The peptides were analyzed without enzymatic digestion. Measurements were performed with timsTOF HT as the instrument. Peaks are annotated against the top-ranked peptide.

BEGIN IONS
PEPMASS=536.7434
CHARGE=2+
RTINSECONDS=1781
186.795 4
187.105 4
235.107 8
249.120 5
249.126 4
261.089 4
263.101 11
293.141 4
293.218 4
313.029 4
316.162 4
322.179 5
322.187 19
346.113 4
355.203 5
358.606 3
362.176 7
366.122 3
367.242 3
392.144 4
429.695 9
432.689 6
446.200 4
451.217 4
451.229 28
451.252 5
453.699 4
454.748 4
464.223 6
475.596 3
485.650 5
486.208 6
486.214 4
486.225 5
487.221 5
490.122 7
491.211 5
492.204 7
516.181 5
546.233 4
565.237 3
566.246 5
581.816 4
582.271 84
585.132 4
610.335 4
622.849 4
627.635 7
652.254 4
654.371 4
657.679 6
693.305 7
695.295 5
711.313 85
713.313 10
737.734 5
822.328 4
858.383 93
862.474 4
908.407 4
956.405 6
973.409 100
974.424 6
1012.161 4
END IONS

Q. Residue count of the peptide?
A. 8 residues long.

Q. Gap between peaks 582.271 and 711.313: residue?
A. The spacing comes out at 129.042. That corresponds to glutamate (E), residue mass 129.043.

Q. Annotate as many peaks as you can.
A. 187.105 -> a2, 235.107 -> int. DF-CO, 261.089 -> int. EM, 263.101 -> int. DF, 322.187 -> y2, 392.144 -> int. DFE, 429.695 -> y6 2+, 451.229 -> y3, 491.211 -> b4, 546.233 -> int. EMER, 582.271 -> y4, 693.305 -> y5-H2O, 711.313 -> y5, 858.383 -> y6, 973.409 -> y7

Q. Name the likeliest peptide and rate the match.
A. VDFEMERF
Match confidence: 0.99
Other possibilities: none

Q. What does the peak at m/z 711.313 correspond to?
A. That's y5 at m/z 711.313, in other words the last 5 residues (EMERF), charge 1+.

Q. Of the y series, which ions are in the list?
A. y2, y3, y4, y5, y6 and y7.

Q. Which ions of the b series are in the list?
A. b4.